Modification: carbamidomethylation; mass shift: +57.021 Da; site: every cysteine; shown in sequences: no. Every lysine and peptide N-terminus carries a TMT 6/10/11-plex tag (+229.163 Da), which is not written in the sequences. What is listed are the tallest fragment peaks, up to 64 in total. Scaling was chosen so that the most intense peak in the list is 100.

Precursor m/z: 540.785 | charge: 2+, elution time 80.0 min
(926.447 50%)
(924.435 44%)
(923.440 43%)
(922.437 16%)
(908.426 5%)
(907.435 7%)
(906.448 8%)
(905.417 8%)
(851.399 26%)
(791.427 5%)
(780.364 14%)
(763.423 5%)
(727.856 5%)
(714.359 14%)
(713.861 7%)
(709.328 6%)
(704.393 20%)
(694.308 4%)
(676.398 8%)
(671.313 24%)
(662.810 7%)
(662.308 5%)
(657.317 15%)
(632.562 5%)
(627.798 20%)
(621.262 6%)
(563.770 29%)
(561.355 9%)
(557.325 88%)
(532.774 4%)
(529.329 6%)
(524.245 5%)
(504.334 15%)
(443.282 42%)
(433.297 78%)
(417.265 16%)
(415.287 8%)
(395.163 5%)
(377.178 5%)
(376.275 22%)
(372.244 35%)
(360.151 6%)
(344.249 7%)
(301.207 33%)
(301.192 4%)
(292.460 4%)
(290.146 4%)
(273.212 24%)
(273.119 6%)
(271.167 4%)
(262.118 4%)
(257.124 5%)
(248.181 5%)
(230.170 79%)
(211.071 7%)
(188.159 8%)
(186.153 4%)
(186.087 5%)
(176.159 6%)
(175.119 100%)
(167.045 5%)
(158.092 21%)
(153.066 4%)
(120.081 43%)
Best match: AAANFSDR [almost certain, 99%]
Mods: only the fixed ones
Molecular formula: C43[13C]4H74N13[15N]O15
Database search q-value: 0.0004
Protein: CCR4-NOT transcription complex subunit 1 (CNOT1, A5YKK6)
Residues: 1182-1189
Species: Homo sapiens
Observed mass: 1079.555 Da
Labelled peaks: 175.119 -> y1 | 290.146 -> y2 | 377.178 -> y3 | 524.245 -> y4 | 709.328 -> y6 | 780.364 -> y7 | 301.207 -> b1 | 372.244 -> b2 | 443.282 -> b3 | 557.325 -> b4 | 704.393 -> b5 | 791.427 -> b6 | 906.448 -> b7 | 158.092 -> y1-17 | 273.119 -> y2-17 | 360.151 -> y3-17 | 621.262 -> y5-17 | 273.212 -> a1 | 344.249 -> a2 | 415.287 -> a3 | 529.329 -> a4 | 676.398 -> a5 | 186.087 -> int AN | 257.124 -> int AAN | 262.118 -> int NF | 120.081 -> immonium F | 230.170 -> intact tag

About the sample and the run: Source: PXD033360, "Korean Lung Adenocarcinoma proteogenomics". Organism: Homo sapiens. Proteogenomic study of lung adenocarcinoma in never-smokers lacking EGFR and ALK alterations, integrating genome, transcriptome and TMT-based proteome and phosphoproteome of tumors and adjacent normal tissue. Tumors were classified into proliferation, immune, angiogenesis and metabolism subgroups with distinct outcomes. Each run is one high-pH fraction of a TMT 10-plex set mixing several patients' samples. Recorded for this sample: material: lung tissue; clinical group: never-smoker lung adenocarcinoma without EGFR or ALK alteration; extract: tryptic peptides, high-pH reversed-phase fraction, global proteome; fraction: 6. The digesting enzyme was trypsin. For these measurements the instrument was Q Exactive and fragmentation was done by HCD.